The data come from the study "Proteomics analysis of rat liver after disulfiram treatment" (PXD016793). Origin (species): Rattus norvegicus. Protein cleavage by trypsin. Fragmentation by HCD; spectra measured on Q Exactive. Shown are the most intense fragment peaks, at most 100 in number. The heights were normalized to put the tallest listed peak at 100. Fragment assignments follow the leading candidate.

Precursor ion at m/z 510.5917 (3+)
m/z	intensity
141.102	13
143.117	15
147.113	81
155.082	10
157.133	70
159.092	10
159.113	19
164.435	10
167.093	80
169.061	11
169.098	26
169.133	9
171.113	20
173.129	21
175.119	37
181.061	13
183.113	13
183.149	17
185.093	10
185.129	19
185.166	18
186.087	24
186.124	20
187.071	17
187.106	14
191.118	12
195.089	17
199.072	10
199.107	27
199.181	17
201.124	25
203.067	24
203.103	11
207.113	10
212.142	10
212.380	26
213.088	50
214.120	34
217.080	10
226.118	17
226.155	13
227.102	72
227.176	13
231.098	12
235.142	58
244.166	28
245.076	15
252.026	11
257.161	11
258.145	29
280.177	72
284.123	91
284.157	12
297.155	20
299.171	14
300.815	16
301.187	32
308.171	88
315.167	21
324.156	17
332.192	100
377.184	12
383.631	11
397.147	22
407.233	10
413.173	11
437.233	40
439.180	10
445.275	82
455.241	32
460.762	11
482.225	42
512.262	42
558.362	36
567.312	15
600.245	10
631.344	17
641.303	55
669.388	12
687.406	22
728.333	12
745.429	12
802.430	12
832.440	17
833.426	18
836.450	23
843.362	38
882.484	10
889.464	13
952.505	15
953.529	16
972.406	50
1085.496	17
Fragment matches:
  147.113 y1
  167.093 a1
  257.161 y2-H2O
  258.145 y2-NH3
  280.177 a2
  299.171 IGQ internal
  308.171 b2
  315.167 y3-NH3
  332.192 y3
  437.233 b3-H2O
  445.275 y4
  455.241 b3
  512.262 b4
  558.362 y5
  641.303 b5
  669.388 y6-H2O
  687.406 y6
  728.333 b6
  802.430 y7
  843.362 b7
  889.464 y8
  972.406 b8
  1085.496 b9
Hits:
1. H(+57.02)IFGESDELIGQK	60%
2. (+57.02)-HIFGESDELIGQK	25%
The peaks do not settle the modification site.